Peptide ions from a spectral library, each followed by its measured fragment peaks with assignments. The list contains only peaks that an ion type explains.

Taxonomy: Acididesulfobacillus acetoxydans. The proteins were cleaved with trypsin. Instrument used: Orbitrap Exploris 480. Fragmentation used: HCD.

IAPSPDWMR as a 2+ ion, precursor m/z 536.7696
[157.134,24%] "a_2+", [185.129,21%] "b_2+", [352.665,33%] "y_5++",
[396.181,6%] "y_6++", [444.706,26%] "y_7++", [492.239,21%] "y_3+",
[607.269,9%] "y_4+", [704.319,100%] "y_5+", [791.344,34%] "y_6+",
[888.407,60%] "y_7+", [959.445,6%] "y_8+"
Match confidence: almost certain

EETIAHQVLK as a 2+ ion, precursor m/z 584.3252
[102.055,22%] "a_1+", [110.072,26%] "immonium H", [129.103,100%] "y_1-H2O+",
[130.087,17%] "y_1-NH3+", [147.114,48%] "y_1+", [187.144,19%] "internal-TI-CO",
[215.139,13%] "internal-TI", [231.099,38%] "a_2+", [241.083,16%] "b_2-H2O+",
[259.094,26%] "b_2+", [260.199,19%] "y_2+", [342.133,24%] "b_3-H2O+",
[359.262,12%] "y_3+", [360.142,21%] "b_3+", [436.235,14%] "internal-AHQV",
[455.280,32%] "y_8++", [519.797,12%] "y_9++", [575.321,89%] "p-H2O++",
[624.385,33%] "y_5+", [695.424,75%] "y_6+", [791.377,20%] "b_7-H2O+",
[808.509,34%] "y_7+", [890.439,16%] "b_8-H2O+", [908.454,15%] "b_8+",
[909.568,40%] "y_8+", [1021.547,18%] "b_9+"
Match confidence: almost certain

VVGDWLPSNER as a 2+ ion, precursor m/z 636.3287
[102.056,4%] "immonium E", [159.093,8%] "immonium W", [171.150,50%] "a_2+",
[175.120,13%] "y_1+", [199.145,22%] "b_2+", [256.167,4%] "b_3+",
[359.138,8%] "internal-GDW", [371.196,5%] "b_4+", [458.207,5%] "internal-VGDW",
[472.221,5%] "internal-GDWL", [505.242,5%] "y_4+", [585.268,4%] "y_5-NH3+",
[602.292,100%] "y_5+", [698.361,7%] "y_6-NH3+", [715.375,26%] "y_6+",
[901.457,29%] "y_7+", [1016.492,6%] "y_8+", [1073.509,74%] "y_9+",
[1172.590,6%] "y_10+"
Match confidence: almost certain